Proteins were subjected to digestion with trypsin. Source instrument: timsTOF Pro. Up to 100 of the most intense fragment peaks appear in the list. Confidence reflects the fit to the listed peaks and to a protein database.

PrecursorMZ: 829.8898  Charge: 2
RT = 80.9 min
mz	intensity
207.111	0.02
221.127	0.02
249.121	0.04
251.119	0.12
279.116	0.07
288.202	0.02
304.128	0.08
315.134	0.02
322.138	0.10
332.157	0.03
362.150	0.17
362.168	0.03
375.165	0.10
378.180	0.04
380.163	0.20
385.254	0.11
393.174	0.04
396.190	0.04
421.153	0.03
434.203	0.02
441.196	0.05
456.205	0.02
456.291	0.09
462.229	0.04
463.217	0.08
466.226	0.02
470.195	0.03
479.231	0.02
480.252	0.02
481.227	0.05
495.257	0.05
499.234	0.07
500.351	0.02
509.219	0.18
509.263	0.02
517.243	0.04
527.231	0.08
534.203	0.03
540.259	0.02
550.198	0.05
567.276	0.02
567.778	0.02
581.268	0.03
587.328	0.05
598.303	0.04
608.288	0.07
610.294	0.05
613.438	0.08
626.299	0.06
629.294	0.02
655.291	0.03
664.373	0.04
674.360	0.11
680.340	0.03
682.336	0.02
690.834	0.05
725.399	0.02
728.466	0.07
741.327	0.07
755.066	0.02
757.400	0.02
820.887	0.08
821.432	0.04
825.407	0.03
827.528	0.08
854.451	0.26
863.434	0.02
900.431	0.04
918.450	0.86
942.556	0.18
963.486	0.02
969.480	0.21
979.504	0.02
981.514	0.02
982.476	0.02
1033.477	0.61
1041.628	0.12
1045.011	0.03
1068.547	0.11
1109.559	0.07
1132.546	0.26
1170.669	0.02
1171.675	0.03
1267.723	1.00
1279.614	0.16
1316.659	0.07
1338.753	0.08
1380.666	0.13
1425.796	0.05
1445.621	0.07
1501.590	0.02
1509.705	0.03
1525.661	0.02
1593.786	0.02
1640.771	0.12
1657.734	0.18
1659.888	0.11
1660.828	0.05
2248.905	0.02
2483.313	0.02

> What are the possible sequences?
MFTFVDPM[Oxidation]SMAPLR
Reliability: near certain, 99%
Could also be: n/a

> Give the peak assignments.
FT-28 internal: 221.127
FT internal: 249.121
a2: 251.119
b2: 279.116
y2: 288.202
b3-18: 362.150
FVD internal: 362.168
FTF-18 internal: 378.180
b3: 380.163
y3: 385.254
FTF internal: 396.190
y4: 456.291
TFVD internal: 463.217
FTFV internal: 495.257
a4: 499.234
b4-18: 509.219
y9^2: 517.243
b4: 527.231
PM[Oxidation]SMA internal: 534.203
y5: 587.328
a5: 598.303
b5-18: 608.288
b5: 626.299
y6: 674.360
y12^2: 690.834
b6: 741.327
y7-64: 757.400
parent-18^2: 820.887
y8-64: 854.451
y8: 918.450
y9-64: 969.480
y9: 1033.477
y10-64: 1068.547
y10: 1132.546
y11: 1279.614
y12-64: 1316.659
y12: 1380.666
y13-18: 1509.705
Probably mixed in: YASAPEVDVDILVIR/2 at m/z 830.45, with b3 322.138, b4 393.174, y4 500.351, y5 613.438, y6 728.466, y7 827.528, y8 942.556, y9 1041.628, y10 1170.669, y11 1267.723, y12 1338.753, y13 1425.796